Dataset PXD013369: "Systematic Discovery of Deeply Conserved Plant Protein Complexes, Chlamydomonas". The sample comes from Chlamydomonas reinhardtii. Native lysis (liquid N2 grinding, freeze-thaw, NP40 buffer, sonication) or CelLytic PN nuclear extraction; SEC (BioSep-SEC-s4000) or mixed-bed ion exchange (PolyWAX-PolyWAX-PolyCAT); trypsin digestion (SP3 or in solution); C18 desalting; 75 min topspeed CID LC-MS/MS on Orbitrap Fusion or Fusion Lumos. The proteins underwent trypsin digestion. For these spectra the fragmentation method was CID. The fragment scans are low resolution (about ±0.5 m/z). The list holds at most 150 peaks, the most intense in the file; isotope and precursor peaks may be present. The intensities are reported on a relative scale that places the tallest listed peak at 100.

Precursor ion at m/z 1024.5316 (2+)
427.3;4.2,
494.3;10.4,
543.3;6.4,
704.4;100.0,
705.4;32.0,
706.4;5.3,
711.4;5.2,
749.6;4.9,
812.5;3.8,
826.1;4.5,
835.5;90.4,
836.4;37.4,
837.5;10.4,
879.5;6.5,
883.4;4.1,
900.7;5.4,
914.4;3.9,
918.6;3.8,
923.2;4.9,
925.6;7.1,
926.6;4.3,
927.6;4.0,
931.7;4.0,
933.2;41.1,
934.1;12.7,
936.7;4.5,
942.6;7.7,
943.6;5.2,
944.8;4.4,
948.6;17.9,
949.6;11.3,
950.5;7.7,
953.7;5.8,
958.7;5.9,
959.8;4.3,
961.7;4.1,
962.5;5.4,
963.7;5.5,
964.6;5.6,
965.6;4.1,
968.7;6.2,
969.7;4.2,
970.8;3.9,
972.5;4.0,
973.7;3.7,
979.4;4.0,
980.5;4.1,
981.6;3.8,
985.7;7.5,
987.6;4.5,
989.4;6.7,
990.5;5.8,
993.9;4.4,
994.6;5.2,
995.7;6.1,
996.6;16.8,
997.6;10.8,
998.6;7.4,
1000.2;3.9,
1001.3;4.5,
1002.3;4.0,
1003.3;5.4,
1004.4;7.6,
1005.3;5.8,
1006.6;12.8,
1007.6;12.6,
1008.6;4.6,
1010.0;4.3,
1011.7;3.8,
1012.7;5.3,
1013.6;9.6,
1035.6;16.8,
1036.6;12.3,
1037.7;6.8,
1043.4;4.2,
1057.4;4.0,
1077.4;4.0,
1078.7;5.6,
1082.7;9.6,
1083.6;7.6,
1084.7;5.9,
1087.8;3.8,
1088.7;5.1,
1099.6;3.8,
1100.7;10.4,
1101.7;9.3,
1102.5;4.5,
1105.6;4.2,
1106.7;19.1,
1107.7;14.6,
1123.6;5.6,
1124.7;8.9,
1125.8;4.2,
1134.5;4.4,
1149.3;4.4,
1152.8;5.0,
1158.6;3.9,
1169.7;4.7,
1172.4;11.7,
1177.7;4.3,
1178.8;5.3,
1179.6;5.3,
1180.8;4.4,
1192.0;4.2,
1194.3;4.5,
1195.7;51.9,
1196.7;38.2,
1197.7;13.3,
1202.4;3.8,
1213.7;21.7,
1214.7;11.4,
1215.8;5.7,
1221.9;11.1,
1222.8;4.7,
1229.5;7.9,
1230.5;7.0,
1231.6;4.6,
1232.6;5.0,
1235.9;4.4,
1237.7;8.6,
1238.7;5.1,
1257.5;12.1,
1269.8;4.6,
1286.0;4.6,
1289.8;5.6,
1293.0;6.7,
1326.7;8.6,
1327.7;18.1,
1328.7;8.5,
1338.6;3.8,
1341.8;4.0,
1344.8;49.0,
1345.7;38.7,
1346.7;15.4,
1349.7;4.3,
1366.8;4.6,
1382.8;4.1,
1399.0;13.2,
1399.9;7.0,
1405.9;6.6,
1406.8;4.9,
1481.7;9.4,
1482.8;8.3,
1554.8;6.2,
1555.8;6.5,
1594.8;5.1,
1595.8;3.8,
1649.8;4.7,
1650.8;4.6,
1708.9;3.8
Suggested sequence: NLLLIDEMASLMPITDMK (secure)
Elemental formula: C89H154N20O28S3
Precursor mass error: +4.0 ppm
Share of listed intensity explained: 53%
Backbone bonds with an ion: 10 of 17
Protein match: Splicing factor 3B subunit 3 (CHLRE_08g372800v5, A0A2K3DHC5)
Position in protein: 393-410
Neutral mass: 2047.049 Da
Order taken from the database: N1-L4, P13-I14, T15-K18
Interpreted peaks: y4+ = 494.3, y6+ = 704.4, y6+ 13C = 705.4, y7+ = 835.5, y7+ 13C = 836.4, b8-NH3+ = 925.6, b8-NH3+ 13C = 926.6, b8+ = 942.6, b8+ 13C = 943.6, y8+ = 948.6, y8+ 13C = 949.6, b9-H2O+ = 995.7, b9-NH3+ = 996.6, b9-NH3+ 13C = 997.6, b9+ = 1013.6, y9+ = 1035.6, y9+ 13C = 1036.6, b10-H2O+ = 1082.7, y10-H2O+ = 1088.7, b10+ = 1100.7, y10+ = 1106.7, y10+ 13C = 1107.7, b11-H2O+ = 1195.7, b11-H2O+ 13C = 1196.7, b11+ = 1213.7, b11+ 13C = 1214.7, y11+ = 1237.7, y11+ 13C = 1238.7, b12-H2O+ = 1326.7, b12-NH3+ = 1327.7, b12-NH3+ 13C = 1328.7, b12+ = 1344.8, b12+ 13C = 1345.7, y12+ = 1366.8, y13+ = 1481.7, y13+ 13C = 1482.8, b14+ = 1554.8, b14+ 13C = 1555.8, y14+ = 1594.8, y14+ 13C = 1595.8